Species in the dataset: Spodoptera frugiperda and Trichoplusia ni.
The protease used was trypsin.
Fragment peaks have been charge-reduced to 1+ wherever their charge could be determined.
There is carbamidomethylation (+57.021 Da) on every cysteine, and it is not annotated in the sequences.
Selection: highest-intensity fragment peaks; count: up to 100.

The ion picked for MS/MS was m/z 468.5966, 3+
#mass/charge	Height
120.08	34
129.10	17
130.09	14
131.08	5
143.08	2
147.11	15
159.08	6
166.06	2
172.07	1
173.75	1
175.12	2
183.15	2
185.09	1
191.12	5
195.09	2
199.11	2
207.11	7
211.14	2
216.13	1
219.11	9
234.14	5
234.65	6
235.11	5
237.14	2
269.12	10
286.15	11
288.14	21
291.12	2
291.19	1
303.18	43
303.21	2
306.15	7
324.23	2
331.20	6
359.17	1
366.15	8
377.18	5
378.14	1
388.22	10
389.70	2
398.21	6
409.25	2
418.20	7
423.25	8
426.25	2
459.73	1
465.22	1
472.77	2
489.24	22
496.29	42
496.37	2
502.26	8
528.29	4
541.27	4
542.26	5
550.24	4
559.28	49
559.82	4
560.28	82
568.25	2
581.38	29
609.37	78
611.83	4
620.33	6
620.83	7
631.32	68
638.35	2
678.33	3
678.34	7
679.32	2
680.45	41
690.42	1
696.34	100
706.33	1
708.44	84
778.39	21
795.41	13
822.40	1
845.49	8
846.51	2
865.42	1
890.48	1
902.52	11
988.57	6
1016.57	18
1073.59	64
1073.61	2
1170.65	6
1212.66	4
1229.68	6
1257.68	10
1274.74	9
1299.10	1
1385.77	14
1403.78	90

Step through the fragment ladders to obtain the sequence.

Precursor m/z = 468.5966, charge = 3+, neutral mass = 1402.768 Da.

Reading from the C-terminal end, the y series starts at water plus a proton (19.018):
y1 147.11: +128.09 = K
y2 234.14: +87.03 = S
y3 331.20: +97.06 = P
y4 388.22: +57.02 = G
y5 502.26: +114.04 = N
y6 559.28: +57.02 = G
y7 696.34: +137.06 = H
y8 795.41: +99.07 = V
y ion 1274.74: +479.33 = a stretch of undetermined residues
MH+ minus the last y ion: 129.04 = E

b fragments, read from the N-terminus, starting with one proton (1.007):
b2 286.15: +285.14 = maybe E + R, or V + W; order not shown
b4 496.29: +210.14 = maybe L/I + P; order not shown
b5 609.37: +113.08 = L/I
b6 708.44: +99.07 = V
b7 845.49: +137.05 = H
b8 902.52: +57.03 = G
b9 1016.57: +114.05 = N
b10 1073.59: +57.02 = G
b11 1170.65: +97.06 = P
b12 1257.68: +87.03 = S
Gap from the last b ion to MH+ - H2O: 128.08 = K

Between the cleavages of b 286.15 and y 1274.74, by the precursor mass: 156.11 = R

Partial sequence: ER<210.14>LVHGNGPSK. I and L are not distinguished.

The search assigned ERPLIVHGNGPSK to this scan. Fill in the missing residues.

Gap 210.14 -> PL (210.137)
The whole peptide comes to 1402.768 Da, against 1402.768 measured.

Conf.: 99%
Ion assignments: 147.11 [y1 +K], 234.14 [y2 +S], 331.20 [y3 +P], 388.22 [y4 +G], 502.26 [y5 +N], 559.28 [y6 +G], 696.34 [y7 +H], 795.41 [y8 +V], 398.21 [y8++], 559.82 [y11++ +PLI], 1274.74 [y12 +R], 286.15 [b2 +ER], 496.29 [b4 +PL], 609.37 [b5 +I], 708.44 [b6 +V], 845.49 [b7 +H], 423.25 [b7++], 902.52 [b8 +G], 1016.57 [b9 +N], 1073.59 [b10 +G], 1170.65 [b11 +P], 1257.68 [b12 +S], 129.10 [y1-H2O], 130.09 [y1-NH3], 216.13 [y2-H2O], 541.27 [y6-H2O], 542.26 [y6-NH3], 678.33 [y7-H2O], 679.32 [y7-NH3], 778.39 [y8-NH3], 389.70 [y8-NH3++], 890.48 [y9-H2O], 269.12 [b2-NH3], 690.42 [b6-H2O], 528.29 [b10-H2O++], 620.33 [b12-H2O++], 620.83 [b12-NH3++], 581.38 [a5], 680.45 [a6], 988.57 [a9], 1229.68 [a12], 1403.78 [p], 172.07 [int GN], 183.15 [int PL-CO], 185.09 [int PS], 195.09 [int HG], 211.14 [int PL], 237.14 [int VH], 324.23 [int PLI], 366.15 [int HGNG]